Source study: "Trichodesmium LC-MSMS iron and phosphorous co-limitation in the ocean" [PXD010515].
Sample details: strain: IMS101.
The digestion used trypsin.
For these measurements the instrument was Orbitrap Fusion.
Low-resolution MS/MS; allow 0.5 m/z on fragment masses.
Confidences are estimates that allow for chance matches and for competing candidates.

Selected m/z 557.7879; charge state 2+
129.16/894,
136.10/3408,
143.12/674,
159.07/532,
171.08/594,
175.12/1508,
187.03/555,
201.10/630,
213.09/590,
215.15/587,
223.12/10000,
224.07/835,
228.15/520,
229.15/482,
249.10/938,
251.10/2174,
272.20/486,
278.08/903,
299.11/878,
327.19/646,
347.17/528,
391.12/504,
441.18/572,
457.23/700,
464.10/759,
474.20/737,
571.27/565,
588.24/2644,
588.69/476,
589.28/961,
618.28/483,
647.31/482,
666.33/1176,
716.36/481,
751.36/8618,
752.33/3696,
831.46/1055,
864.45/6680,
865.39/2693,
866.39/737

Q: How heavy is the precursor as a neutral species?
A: Using (m/z − 1.00728) × 2, the mass is 1113.561 Da.

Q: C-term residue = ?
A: It is arginine (R).

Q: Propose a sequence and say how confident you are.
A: SYIYNWIR, probability 0.99

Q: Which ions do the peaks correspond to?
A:
immonium Y: 136.10
immonium W: 159.07
y(1): 175.12
a(2): 223.12
b(2): 251.10
b(3)-NH3: 347.17
y(3)-NH3: 457.23
y(3): 474.20
y(4)-NH3: 571.27
y(4): 588.24
y(5): 751.36
y(5) 13C: 752.33
y(6): 864.45
y(6) 13C: 865.39

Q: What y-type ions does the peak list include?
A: y1, y3, y4, y5 and y6.

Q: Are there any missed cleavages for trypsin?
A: None present.

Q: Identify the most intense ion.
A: The peak at m/z 223.12 is assigned to a(2), which represents the first 2 residues (SY), charge 1+, minus CO.